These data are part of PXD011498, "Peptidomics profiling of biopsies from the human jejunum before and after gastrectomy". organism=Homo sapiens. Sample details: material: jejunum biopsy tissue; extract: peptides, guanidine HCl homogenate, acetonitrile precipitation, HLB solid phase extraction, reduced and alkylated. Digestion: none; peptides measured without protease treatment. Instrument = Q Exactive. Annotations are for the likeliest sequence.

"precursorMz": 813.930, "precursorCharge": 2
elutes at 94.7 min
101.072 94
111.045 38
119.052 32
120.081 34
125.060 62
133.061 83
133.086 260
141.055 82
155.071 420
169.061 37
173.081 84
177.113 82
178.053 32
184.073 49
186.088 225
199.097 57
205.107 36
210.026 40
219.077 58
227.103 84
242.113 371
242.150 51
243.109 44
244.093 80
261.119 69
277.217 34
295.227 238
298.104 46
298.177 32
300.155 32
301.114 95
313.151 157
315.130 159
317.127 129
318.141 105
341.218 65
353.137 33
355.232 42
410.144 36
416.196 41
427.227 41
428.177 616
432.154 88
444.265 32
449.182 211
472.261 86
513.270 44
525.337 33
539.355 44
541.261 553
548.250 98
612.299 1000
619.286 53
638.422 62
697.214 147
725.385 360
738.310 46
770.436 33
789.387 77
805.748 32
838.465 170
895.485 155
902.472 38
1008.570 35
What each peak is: [(612.299, "b6"), (428.177, "b4"), (541.261, "b5"), (242.113, "b2"), (725.385, "b7"), (186.088, "int(GQ)"), (449.182, "y4"), (838.465, "b8"), (315.130, "int(QAD)"), (313.151, "b3"), (895.485, "b9"), (317.127, "int(MGQ)"), (318.141, "y3"), (548.250, "y5"), (301.114, "y3-NH3"), (101.072, "immonium Q"), (432.154, "y4-NH3"), (133.061, "y1"), (244.093, "y2-NH3"), (789.387, "y8"), (261.119, "y2"), (341.218, "int(GLAV)"), (619.286, "y6"), (242.150, "int(GLA)"), (513.270, "a5"), (243.109, "y2-H2O"), (355.232, "int(ALIG)"), (416.196, "int(VMGQ)"), (902.472, "y9"), (1008.570, "b10"), (300.155, "int(ADI)")]
Peptide call: (+42.01)-AQADIALIGLAVMGQN (99%)
Modifications: acetylation on the N-terminus
Chemical formula: C70H119N19O23S
Calculated monoisotopic mass: 1625.8447 Da
Explained intensity: 68%
Backbone bonds with an ion: 14 of 15
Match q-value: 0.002
Source protein: 6-phosphogluconate dehydrogenase, decarboxylating (PGD, P52209)
Taxon: Homo sapiens
Precursor neutral mass: 1625.845 Da
Order not shown by the fragments: A1-Q2